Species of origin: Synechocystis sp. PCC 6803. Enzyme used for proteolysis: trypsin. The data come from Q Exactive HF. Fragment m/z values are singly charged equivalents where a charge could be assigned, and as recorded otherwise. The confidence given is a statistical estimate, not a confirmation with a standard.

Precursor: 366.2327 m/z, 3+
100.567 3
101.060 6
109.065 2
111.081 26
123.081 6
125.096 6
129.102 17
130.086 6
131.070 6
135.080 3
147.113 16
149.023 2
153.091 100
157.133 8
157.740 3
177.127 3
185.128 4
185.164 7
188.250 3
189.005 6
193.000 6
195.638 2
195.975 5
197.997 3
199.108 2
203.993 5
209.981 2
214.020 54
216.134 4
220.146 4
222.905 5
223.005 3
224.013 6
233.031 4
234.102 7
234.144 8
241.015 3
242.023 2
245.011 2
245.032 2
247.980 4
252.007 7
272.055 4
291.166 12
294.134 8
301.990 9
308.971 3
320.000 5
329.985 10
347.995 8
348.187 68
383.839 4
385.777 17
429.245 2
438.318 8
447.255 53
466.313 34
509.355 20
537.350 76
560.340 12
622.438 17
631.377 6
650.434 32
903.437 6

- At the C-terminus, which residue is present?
  Lysine, i.e. K.

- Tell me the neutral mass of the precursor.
  1095.676 Da, calculated as (m/z − 1.00728) × 3.

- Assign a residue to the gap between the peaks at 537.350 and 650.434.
  The gap is 113.084, which matches leucine or isoleucine (L/I), residue mass 113.084.

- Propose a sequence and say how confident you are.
  RPLVAIVGGSK (99%)

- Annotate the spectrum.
  b5: 537.35
y4: 348.19
y5: 447.26
b4: 466.31
b6: 650.43
a5: 509.36
a6: 622.44
y1-18: 129.10
y1: 147.11
y3: 291.17
y6: 560.34
internal-AI-28: 157.13
a4: 438.32
y2: 234.14
y7: 631.38
y1-17: 130.09
internal-AI: 185.13
y2-18: 216.13
y5-18: 429.25

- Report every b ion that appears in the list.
  b4, b5 and b6.

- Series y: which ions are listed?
  y1, y2, y3, y4, y5, y6 and y7.

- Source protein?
  Phosphoglycerate kinase (pgk, P74421), residues 192 to 202.